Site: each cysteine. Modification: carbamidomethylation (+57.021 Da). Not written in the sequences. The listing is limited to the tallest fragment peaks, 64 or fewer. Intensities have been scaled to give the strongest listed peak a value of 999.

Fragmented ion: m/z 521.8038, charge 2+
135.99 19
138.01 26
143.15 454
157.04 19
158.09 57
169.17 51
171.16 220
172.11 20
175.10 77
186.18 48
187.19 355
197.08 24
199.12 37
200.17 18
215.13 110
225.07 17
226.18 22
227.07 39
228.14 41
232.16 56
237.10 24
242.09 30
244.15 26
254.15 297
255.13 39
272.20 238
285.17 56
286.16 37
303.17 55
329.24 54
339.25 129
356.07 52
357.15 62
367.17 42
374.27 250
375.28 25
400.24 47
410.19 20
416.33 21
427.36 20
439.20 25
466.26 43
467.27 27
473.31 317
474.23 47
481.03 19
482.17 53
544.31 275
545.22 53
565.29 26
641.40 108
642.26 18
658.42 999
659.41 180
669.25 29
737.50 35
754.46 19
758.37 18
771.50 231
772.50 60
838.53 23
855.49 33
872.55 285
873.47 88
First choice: GITINAVAAGR (prob. 0.99)
Mods: none; Mass error: -0.0 ppm; Matched intensity: 75%; Bond coverage: 9 of 10; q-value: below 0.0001; From protein: Short chain dehydrogenase (MSMEG_3619, A0QYD4); Organism: Mycolicibacterium smegmatis; Residues whose order the peaks leave open: G1-I2
Peak assignments:
  143.15 a2
  158.09 y1-NH3
  171.16 b2
  175.10 y1
  215.13 y2-NH3
  232.16 y2
  244.15 a3
  254.15 b3-H2O
  272.20 b3
  285.17 y3-H2O
  303.17 y3
  367.17 b4-H2O
  374.27 y4
  375.28 y4+i
  473.31 y5
  474.23 y5+i
  544.31 y6
  545.22 y6+i
  641.40 y7-NH3 or a7
  658.42 y7
  659.41 y7+i
  754.46 y8-NH3
  771.50 y8
  772.50 y8+i
  855.49 y9-NH3
  872.55 y9
  873.47 y9+i

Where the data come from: Organism: Mycolicibacterium smegmatis. Peptides were generated by digestion with trypsin. Which instrument? Orbitrap Fusion. MS2 resolution: low (0.5 m/z tolerance).